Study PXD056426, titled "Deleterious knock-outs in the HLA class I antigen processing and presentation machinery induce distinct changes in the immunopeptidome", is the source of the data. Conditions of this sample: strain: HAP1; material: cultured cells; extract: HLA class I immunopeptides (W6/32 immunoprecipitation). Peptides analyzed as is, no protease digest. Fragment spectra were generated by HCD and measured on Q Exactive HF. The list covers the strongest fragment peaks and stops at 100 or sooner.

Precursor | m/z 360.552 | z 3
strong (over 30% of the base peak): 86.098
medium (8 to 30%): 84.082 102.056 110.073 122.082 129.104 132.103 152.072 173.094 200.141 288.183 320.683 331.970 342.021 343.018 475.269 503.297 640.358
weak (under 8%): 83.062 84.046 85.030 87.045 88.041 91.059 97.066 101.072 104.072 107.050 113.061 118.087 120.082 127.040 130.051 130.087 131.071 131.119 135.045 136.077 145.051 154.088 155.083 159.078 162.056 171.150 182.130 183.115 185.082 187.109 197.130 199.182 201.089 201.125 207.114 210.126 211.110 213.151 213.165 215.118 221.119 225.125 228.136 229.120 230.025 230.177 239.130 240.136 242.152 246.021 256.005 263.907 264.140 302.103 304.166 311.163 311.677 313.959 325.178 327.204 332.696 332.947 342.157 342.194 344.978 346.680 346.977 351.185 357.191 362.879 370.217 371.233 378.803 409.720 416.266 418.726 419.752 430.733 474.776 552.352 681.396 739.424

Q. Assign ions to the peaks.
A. 132.103 (y1 +L); 416.266 (y3 +RQ); 503.297 (y4 +S); 640.358 (y5 +H); 320.683 (y5++); 739.424 (y6 +V); 370.217 (y6++); 419.752 (y7++ +V); 242.152 (b2 +LQ); 332.696 (b6++); 474.776 (b8++ +RQ); 311.677 (y5-H2O++); 475.269 (y8-NH3++); 225.125 (b2-NH3); 327.204 (internal-QVV); 84.046 (imm Q-NH3); 86.098 (imm L/I); 101.072 (imm Q); 110.073 (imm H)

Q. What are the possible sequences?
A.
* LQVVHSRQL (confidence 99%)